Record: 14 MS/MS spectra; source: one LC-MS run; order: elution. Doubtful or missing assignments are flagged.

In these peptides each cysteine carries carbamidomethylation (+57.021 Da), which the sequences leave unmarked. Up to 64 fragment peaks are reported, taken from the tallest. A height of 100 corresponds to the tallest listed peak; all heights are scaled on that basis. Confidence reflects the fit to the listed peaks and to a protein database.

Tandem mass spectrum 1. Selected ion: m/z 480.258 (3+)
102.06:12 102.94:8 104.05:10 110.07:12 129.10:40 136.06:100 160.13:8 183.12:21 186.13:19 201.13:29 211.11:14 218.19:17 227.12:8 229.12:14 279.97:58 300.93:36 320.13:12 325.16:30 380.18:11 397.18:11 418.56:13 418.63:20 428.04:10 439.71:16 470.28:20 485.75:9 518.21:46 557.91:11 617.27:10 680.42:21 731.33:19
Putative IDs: no reliable match

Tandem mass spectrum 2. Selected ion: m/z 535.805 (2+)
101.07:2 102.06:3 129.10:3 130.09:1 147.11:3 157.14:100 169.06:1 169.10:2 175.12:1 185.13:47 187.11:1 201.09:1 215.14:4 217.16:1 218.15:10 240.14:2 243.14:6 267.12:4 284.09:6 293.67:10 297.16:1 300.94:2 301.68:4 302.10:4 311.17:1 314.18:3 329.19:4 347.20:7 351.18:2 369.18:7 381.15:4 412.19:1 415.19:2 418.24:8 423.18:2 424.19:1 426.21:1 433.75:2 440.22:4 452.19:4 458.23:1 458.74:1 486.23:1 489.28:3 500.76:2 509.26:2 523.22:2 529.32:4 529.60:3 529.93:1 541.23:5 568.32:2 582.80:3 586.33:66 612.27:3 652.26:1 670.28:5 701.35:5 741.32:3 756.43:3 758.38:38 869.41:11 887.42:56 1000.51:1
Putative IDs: none found

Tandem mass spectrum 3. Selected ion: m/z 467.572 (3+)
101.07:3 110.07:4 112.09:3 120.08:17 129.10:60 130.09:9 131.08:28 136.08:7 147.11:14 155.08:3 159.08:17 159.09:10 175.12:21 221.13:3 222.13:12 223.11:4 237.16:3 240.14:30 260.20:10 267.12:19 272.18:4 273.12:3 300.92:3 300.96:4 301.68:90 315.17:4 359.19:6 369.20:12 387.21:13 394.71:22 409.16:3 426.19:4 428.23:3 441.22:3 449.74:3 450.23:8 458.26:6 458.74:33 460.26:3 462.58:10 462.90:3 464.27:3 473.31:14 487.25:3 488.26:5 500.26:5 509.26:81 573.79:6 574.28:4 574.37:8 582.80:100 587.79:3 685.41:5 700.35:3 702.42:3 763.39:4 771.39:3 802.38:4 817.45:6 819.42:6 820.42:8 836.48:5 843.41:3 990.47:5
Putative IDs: no reliable match

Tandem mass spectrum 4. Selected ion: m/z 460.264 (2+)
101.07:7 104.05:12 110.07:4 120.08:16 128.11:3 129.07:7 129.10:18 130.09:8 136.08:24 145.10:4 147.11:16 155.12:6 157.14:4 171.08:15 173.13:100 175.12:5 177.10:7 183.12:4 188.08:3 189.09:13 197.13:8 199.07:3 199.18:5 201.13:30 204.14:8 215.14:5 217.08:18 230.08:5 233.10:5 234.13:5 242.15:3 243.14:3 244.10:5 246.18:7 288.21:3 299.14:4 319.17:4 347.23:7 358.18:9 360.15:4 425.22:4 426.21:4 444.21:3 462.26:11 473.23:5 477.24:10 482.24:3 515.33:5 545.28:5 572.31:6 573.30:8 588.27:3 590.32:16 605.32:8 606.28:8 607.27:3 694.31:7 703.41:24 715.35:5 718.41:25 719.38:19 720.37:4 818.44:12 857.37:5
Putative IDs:
  TVEKDLSK, probability 30%
  ITDKDISK, probability 25%
Peak labels, assuming the first: a2 173.13, b2 201.13, y1-18 129.10, y1 147.11, y4 462.26, b5 573.30, y1-17 130.09, y3 347.23, b2-18 183.12

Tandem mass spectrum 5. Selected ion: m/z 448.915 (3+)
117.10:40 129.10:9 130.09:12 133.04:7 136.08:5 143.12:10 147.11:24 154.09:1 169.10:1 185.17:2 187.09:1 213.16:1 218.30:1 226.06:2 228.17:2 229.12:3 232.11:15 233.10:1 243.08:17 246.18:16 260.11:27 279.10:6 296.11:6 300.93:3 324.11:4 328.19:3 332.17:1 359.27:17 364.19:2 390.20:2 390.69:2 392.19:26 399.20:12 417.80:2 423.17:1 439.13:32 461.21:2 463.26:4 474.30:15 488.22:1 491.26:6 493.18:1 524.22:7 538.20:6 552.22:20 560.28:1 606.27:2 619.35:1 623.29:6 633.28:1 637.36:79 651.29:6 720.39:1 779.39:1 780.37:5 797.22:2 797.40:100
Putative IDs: unidentified

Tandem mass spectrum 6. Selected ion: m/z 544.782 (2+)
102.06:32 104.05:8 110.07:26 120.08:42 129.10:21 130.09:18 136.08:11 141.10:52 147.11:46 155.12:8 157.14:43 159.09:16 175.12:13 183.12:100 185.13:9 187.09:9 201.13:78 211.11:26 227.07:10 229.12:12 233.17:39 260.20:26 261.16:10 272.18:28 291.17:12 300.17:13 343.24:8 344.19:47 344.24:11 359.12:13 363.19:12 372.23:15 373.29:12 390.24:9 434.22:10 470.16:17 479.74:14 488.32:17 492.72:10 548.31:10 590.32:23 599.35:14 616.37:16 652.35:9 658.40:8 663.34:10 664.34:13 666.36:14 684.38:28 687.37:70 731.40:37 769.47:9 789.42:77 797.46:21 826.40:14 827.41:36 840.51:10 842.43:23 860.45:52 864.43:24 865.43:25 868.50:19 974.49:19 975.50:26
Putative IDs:
  EVEDQDLLK, probability 90%
Elemental formula: C46H77N11O19
Theoretical neutral mass: 1087.5397 Da
Share of listed intensity explained: 30%
Peak labels: a2 201.13, y7 860.45, y1 147.11, y6 731.40, a1 102.06, b2-18 211.11, y2 260.20, y7-18 842.43, y1-18 129.10, y1-17 130.09, y4 488.32, y5 616.37, y5-17 599.35, y5-17(2+) 300.17, int DQD 359.12, y3 373.29, b2 229.12

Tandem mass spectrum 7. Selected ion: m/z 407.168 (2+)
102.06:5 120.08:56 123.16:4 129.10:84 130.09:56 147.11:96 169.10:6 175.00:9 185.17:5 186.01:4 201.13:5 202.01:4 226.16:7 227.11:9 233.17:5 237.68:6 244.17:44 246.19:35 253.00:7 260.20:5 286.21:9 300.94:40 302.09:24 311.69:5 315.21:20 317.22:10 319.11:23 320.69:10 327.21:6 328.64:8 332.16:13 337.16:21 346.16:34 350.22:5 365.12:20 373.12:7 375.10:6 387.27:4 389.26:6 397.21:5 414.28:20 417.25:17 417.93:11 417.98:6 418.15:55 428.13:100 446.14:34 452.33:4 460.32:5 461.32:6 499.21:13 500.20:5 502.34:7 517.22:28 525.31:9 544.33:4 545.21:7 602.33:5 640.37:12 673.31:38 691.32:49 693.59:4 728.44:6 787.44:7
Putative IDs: unassigned

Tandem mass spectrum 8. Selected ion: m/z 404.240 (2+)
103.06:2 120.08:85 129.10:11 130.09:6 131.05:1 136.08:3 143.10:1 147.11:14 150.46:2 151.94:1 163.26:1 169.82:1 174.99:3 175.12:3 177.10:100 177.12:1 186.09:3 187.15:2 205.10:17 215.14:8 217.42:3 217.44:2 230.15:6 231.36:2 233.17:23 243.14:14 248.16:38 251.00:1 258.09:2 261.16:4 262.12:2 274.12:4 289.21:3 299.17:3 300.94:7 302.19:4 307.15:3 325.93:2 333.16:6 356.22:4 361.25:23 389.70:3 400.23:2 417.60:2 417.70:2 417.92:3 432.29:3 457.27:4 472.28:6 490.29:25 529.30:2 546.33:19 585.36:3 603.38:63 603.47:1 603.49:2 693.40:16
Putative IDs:
  GFLELTK, probability 85%
Elemental formula: C38H62N8O11
Theoretical neutral mass: 806.4538 Da
Share of listed intensity explained: 80%
Peak labels: a2 177.10, Imm-F 120.08, y5 603.38, y2 248.16, y4 490.29, int FL-28 233.17, y3 361.25, b2 205.10, y1 147.11, int LE 243.14, y1-18 129.10, int LT 215.14, y2-18 230.15, y1-17 130.09, y4-18 472.28, int LEL 356.22, int FL 261.16, int LELT 457.27, y5(2+) 302.19, y5-18 585.36, int LT-28 187.15

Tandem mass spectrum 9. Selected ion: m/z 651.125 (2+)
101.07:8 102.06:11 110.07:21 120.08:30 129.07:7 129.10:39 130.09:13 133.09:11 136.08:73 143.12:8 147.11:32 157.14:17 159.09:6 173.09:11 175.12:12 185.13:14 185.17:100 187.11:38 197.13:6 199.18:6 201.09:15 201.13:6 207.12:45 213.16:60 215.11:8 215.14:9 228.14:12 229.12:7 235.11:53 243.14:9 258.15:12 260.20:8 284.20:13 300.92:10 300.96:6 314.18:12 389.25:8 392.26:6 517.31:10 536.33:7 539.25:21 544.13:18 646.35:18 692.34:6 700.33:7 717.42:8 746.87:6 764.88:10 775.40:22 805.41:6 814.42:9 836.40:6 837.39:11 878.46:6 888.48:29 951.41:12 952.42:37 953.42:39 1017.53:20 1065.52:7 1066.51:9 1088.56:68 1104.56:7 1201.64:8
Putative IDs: no confident match

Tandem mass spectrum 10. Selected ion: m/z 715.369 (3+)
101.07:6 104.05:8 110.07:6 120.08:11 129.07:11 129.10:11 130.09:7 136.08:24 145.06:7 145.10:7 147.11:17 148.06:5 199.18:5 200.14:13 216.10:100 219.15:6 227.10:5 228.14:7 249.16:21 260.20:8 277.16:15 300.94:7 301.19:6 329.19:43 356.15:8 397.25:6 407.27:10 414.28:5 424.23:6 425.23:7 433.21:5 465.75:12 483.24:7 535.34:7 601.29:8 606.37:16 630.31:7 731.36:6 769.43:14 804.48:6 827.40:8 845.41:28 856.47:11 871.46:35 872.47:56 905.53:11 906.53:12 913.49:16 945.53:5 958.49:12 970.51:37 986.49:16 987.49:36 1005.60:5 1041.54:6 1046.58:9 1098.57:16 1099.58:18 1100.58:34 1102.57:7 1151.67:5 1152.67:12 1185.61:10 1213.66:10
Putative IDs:
  MTLHFTNISGAGGSYAQFIK selected as M+1, probability 90%
Elemental formula: C97H147N25O28S
Theoretical neutral mass: 2142.0568 Da
Share of listed intensity explained: 34%
Peak labels: y9 970.51, b7 845.41, Imm-Y 136.08, y1 147.11, y5 606.37, y8 913.49, y11 1098.57, y6 769.43, b8 958.49, y7 856.47, Imm-F 120.08, y1-18 129.10, y3 407.27, y12 1185.61, Imm-M 104.05, y2 260.20, b7-18 827.40, b5 630.31, y1-17 130.09, y4 535.34, b4 483.24, y10 1041.54, Imm-H 110.07, Imm-Q 101.07, b6 731.36
Probable second peptide in the scan: TNIIDPLLDEER (2+), giving b2 216.10, b3 329.19, y3 433.21, y7 871.46, y8 986.49, y9 1099.58

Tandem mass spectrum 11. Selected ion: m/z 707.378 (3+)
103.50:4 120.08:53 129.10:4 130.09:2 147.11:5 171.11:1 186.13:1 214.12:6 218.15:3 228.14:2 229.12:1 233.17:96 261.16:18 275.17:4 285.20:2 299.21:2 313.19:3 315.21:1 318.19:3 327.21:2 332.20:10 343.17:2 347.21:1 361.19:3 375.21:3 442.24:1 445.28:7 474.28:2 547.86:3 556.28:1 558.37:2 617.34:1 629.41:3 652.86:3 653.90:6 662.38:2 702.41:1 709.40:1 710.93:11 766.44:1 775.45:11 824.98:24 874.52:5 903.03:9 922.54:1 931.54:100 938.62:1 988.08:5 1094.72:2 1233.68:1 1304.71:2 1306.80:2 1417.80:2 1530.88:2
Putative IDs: no peptide assigned

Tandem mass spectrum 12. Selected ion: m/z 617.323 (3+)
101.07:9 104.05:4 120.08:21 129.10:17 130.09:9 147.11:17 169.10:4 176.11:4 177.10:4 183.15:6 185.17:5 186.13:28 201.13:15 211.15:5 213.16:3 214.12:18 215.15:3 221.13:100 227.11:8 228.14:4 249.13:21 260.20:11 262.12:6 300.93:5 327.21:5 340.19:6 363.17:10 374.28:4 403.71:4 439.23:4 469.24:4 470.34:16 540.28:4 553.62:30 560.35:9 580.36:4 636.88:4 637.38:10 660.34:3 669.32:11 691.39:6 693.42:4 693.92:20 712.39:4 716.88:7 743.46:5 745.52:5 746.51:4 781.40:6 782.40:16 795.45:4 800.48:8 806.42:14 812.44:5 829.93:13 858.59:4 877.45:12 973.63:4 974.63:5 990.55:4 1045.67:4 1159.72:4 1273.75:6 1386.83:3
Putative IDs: unknown

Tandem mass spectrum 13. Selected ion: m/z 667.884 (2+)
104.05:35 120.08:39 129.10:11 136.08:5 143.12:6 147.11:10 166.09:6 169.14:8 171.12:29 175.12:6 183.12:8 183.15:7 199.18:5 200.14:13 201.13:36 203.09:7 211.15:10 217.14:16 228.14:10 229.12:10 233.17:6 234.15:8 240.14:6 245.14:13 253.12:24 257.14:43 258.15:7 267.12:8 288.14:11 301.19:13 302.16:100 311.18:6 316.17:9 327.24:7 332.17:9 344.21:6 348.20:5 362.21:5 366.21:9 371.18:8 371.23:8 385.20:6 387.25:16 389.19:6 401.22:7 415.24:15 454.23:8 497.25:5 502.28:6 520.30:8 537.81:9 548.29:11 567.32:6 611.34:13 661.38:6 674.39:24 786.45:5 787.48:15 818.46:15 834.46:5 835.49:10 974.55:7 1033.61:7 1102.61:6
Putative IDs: not identified

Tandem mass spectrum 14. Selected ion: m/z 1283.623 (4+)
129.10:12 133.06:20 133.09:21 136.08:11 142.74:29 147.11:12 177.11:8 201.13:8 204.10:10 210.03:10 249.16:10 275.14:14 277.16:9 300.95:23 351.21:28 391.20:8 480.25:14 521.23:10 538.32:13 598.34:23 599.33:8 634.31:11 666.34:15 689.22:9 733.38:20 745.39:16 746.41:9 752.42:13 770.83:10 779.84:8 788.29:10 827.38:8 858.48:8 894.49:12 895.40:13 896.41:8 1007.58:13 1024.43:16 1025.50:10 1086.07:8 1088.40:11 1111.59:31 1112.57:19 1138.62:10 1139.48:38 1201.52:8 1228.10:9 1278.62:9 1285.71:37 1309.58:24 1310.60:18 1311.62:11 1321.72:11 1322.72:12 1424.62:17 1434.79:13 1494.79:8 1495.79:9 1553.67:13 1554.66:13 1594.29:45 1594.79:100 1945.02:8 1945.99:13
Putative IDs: none found

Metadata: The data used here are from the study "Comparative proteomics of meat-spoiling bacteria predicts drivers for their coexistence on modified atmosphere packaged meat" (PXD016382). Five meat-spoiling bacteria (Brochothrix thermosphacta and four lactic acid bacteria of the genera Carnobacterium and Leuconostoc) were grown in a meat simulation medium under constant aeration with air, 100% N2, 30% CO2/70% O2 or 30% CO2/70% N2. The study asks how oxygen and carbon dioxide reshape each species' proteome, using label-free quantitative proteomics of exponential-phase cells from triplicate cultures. Conditions of this sample: material: bacterial cells; medium: meat simulation medium; time: exponential growth phase. Digest: trypsin. Instrument: Q Exactive HF-X, HCD.